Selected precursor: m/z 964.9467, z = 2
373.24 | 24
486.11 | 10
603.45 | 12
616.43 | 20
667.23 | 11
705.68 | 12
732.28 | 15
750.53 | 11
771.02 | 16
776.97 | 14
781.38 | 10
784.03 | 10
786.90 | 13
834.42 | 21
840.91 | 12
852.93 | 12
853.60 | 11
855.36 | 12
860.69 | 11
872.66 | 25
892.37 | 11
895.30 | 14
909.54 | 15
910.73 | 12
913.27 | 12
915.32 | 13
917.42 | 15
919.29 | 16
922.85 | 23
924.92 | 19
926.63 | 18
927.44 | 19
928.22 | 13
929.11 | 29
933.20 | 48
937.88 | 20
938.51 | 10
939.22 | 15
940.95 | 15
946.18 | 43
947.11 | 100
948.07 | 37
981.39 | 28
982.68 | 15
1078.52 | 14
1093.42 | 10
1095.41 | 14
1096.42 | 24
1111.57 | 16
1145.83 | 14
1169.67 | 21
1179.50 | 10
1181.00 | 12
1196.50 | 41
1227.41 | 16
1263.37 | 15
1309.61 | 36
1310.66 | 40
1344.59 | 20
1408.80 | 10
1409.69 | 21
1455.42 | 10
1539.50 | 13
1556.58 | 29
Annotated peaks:
m/z 1196.50: y10+
m/z 1309.61: y11+
m/z 1556.58: b14+
m/z 981.39: y8+
m/z 373.24: y3+
m/z 1409.69: b13+
m/z 834.42: b8+
m/z 1095.41: y9+
m/z 667.23: y5+
m/z 1179.50: y10-NH3+
m/z 1408.80: y12+
First choice: SNGDFVLTNSNLM(ox)M(ox)PTR, almost certain
Mods: oxidation on M13 and oxidation on M14 | Formula: C79H129N23O29S2 | Calculated monoisotopic mass: 1927.8768 Da | Precursor mass error: +1.1 ppm | Bond coverage: 8 of 16 | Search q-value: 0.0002 | Measured neutral mass: 1927.879 Da | Stretches of unproven order: S1-F5, S10-L12, P15-R17

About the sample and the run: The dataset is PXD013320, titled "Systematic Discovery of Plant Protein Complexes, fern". In terms of species, the sample is from Ceratopteris richardii. Protein cleavage by trypsin. Spectrometer: Orbitrap Fusion. Fragments were measured at unit resolution, so match them within 0.5 m/z.